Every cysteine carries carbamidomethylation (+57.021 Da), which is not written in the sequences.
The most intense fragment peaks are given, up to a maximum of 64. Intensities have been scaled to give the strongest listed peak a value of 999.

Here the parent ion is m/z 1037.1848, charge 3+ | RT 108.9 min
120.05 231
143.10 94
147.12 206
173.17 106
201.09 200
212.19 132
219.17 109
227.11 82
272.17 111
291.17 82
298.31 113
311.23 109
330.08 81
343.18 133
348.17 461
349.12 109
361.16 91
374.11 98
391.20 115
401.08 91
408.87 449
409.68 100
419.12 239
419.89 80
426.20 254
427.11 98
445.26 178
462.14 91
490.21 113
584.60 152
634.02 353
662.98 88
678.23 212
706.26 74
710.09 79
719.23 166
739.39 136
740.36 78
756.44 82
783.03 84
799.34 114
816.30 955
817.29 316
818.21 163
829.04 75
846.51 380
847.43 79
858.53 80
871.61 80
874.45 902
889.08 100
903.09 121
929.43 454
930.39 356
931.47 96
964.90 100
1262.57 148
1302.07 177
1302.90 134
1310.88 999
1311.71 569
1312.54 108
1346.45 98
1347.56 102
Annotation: {"y6+": 719.23, "y7+": 816.30, "y7++": 408.87, "y8+": 929.43, "y15++": 858.53, "y17++": 964.90, "y23++": 1262.57, "y24++": 1310.88, "y24+++": 874.45, "y25++": 1346.45, "b2+": 201.09, "b3+": 348.17, "b4+": 419.12, "b5+": 490.21, "b16++": 829.04, "y7-NH3+": 799.34, "b3-H2O+": 330.08, "b4-H2O+": 401.08, "a2+": 173.17, "a5+": 462.14, "imm. F": 120.05, "y7+ isotope": 817.29}
Leading candidate: AEFAAPPVDAPDRGYVVPNVDLPPLCSSR
Conf.: near certain
Elemental formula: C138H213N37O43S
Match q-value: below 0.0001
Neutral mass: 3108.533 Da

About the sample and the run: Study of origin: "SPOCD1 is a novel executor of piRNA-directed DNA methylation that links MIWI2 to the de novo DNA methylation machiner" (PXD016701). The biological source of the sample is Mus musculus. Sample details: material: foetal testis; time: embryonic day 16.5; genotype: wild type; treatment: benzonase; extract: anti-HA immunoprecipitation. Proteins were proteolysed with trypsin. Instrument: Orbitrap Fusion Lumos, HCD. Fragment m/z values are accurate only to about 0.5.